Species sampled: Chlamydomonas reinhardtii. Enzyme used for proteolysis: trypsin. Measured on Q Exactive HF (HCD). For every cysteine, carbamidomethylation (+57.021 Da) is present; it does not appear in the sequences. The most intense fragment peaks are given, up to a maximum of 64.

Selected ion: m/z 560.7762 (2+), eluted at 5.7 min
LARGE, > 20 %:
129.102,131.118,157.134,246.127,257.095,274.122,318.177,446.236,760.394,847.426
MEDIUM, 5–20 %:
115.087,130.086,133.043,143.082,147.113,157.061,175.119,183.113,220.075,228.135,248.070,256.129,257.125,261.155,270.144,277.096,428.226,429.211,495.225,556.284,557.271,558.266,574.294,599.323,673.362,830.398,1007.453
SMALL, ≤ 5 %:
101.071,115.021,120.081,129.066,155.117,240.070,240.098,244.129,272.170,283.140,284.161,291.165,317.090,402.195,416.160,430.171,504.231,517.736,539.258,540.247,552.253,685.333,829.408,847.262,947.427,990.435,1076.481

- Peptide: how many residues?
  10 residues long.

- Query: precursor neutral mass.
  The neutral mass is 1119.538 Da, from (m/z − 1.00728) × 2.

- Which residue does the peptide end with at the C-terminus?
  Residue: lysine (K).

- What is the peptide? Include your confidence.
  1) LCSSVQQGNK (0.99)

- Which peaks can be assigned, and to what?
  101.071 immonium Q | 129.102 y1-H2O | 130.086 y1-NH3 | 133.043 immonium C(cam) | 147.113 y1 | 220.075 internal CS-CO | 228.135 internal VQ | 244.129 y2-NH3 | 246.127 a2 | 248.070 internal CS | 257.125 internal QQ | 261.155 y2 | 274.122 b2 | 318.177 y3 | 402.195 internal SSVQ | 428.226 y4-H2O | 429.211 y4-NH3 | 430.171 b4-H2O | 446.236 y4 | 495.225 y9-H2O++ | 504.231 y9++ | 557.271 y5-NH3 | 574.294 y5 | 673.362 y6 | 760.394 y7 | 829.408 y8-H2O | 830.398 y8-NH3 | 847.426 y8 | 990.435 y9-NH3 | 1007.453 y9

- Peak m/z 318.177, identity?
  It is y3 at m/z 318.177: the last 3 residues (GNK), charge 1+.